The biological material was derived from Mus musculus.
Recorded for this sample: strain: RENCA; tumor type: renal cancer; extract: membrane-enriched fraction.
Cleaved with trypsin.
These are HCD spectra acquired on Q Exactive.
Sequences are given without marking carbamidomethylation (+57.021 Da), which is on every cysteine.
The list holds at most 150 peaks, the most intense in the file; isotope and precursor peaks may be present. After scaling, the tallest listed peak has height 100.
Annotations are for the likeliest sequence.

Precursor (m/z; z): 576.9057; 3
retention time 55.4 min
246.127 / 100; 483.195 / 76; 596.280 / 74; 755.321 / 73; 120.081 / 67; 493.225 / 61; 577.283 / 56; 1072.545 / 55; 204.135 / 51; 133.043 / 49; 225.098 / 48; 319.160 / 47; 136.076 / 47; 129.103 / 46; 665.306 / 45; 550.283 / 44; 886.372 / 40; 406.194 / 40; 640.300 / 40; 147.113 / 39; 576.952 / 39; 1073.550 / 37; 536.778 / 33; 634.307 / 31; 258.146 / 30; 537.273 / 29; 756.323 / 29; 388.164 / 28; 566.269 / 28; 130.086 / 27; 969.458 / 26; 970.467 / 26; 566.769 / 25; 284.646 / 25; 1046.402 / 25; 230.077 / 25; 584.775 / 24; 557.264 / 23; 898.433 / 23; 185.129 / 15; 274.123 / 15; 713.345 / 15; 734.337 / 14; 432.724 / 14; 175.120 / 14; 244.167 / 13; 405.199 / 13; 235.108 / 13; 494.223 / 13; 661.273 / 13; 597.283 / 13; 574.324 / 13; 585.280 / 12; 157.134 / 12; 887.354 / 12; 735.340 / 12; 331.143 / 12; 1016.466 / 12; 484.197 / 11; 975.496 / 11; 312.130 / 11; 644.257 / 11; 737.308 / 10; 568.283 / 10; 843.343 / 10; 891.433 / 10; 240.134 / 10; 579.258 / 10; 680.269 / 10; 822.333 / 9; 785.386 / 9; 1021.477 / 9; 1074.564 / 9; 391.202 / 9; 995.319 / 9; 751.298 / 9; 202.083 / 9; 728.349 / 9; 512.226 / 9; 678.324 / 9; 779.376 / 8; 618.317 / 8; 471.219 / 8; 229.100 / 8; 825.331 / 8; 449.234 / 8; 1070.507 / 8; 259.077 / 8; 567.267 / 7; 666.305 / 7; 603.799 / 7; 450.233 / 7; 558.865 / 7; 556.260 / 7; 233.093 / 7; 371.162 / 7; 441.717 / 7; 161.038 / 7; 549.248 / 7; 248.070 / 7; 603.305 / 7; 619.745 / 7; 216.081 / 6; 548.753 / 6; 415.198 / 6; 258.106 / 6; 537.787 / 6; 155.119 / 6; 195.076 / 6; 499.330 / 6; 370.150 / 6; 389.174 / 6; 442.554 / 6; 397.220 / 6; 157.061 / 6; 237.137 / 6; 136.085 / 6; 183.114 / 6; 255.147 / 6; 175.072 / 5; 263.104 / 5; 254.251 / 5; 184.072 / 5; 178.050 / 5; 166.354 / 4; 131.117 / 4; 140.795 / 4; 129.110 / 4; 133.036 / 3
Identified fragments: 120.081 [imm F], 129.103 [y1-H2O], 130.086 [y1-NH3], 133.043 [imm C(cam)], 147.113 [y1], 157.061 [SS-H2O internal], 175.072 [SS internal], 204.135 [y2], 225.098 [b2], 233.093 [b5-H2O²⁺], 235.108 [FS internal], 248.070 [SC internal], 263.104 [DF internal], 312.130 [b3], 319.160 [y3], 406.194 [y4], 483.195 [b5], 484.197 [b5 M+1], 493.225 [y5], 568.283 [a6], 579.258 [b6-NH3], 596.280 [b6], 597.283 [b6 M+1], 640.300 [y6], 665.306 [b7-H2O], 666.305 [b7-H2O M+1], 737.308 [y7-H2O], 755.321 [y7], 756.323 [y7 M+1], 825.331 [b8-H2O], 843.343 [b8], 1046.402 [y9]
Best hit: SHSGNISCMDFSSN(+0.98)GK
Chance of being right: 0.99
Modifications: deamidation on N14; Calculated monoisotopic mass: 1727.6879 Da; Precursor mass error: +4.2 ppm; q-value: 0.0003; Organism: Mus musculus; Precursor neutral mass: 1727.695 Da; Order taken from the database: S1-H2, G4-N5